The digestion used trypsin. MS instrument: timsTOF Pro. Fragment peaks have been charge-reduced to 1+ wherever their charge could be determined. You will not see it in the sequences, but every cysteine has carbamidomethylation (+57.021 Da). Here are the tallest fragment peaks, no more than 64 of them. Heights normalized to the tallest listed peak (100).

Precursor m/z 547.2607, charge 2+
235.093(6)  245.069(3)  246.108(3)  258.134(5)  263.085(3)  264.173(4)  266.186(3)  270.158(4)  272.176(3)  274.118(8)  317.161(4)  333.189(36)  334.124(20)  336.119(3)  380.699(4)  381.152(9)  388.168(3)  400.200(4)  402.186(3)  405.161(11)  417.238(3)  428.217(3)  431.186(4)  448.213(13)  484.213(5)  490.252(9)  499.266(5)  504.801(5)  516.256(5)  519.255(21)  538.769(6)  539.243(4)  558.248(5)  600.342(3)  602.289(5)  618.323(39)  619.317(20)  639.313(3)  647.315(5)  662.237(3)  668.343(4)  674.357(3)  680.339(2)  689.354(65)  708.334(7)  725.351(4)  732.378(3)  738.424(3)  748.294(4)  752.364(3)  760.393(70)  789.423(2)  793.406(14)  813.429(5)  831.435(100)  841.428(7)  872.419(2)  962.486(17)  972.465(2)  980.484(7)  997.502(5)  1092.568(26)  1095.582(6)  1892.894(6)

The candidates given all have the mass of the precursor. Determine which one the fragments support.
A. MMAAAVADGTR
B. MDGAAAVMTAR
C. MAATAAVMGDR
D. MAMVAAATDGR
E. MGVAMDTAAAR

A, i.e. MMAAAVADGTR. b and y ions with a match: 12 for A, 1 for B, 2 for C, 6 for D and 1 for E.

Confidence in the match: 99%
Identified fragments: 831.435 is y9 | 760.393 is y8 | 689.354 is y7 | 618.323 is y6 | 333.189 is y3 | 519.255 is y5 | 334.124 is b3 | 962.486 is y10 | 448.213 is y4 | 405.161 is b4 | 235.093 is a2 | 813.429 is y9-H2O | 431.186 is y4-NH3 | 380.699 is y8++ | 263.085 is b2